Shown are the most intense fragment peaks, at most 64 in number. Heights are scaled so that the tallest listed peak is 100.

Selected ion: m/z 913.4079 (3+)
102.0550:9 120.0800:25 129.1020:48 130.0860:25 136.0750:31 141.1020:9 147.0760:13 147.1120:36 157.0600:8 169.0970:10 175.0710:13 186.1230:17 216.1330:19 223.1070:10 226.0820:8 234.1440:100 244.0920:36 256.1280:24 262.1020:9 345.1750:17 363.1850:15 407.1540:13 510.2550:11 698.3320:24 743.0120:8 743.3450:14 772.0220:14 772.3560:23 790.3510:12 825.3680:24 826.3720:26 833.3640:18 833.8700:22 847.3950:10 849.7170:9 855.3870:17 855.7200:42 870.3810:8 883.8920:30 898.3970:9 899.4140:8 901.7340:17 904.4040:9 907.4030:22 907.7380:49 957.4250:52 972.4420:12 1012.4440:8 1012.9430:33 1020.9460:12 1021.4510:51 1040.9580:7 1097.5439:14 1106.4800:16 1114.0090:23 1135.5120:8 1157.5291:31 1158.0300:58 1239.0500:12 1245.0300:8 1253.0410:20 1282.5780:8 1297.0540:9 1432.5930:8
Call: SSSYSK[+57.0215]QFTSSTSYNRGDSTFESK 0.90
Calculated monoisotopic mass: 2737.2103 Da; Explained intensity: 80%; Protein's organism: Homo sapiens; Measured neutral mass: 2737.202 Da; Stretches of unproven order: S10-R16, G17-D18, S19-T20
Ion assignments: 147.11: y1, 234.14: y2, 363.19: y3, 510.26: y4, 698.33: y6, 870.38: y8, 833.36: y15++, 883.89: y16++, 957.43: y17++, 1021.45: y18++, 1114.01: y19++, 1157.53: y20++, 1239.05: y21++, 826.37: y21+++, 1282.58: y22++, 855.39: y22+++, 175.07: b2, 262.10: b3, 825.37: b7, 972.44: b8, 1020.95: b18++, 1253.04: b22++, 129.10: y1-H2O, 130.09: y1-NH3, 216.13: y2-H2O, 345.18: y3-H2O, 1012.94: y18-NH3++, 157.06: b2-H2O, 244.09: b3-H2O, 407.15: b4-H2O, 1012.44: b18-NH3++, 1106.48: b20-NH3++, 147.08: a2, 907.40: parent-H2O+++, 907.74: parent-NH3+++, 102.06: immonium E, 120.08: immonium F, 136.08: immonium Y, 833.87: y15++ isotope, 855.72: y22+++ isotope, 1158.03: y20++ isotope

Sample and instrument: The study covers Homo sapiens and Mycobacterium tuberculosis H37Rv. Sample conditions: material: exhaled breath condensate; extract: total protein, trypsin digest. The sample was digested using trypsin. MS used: Q Exactive HF-X.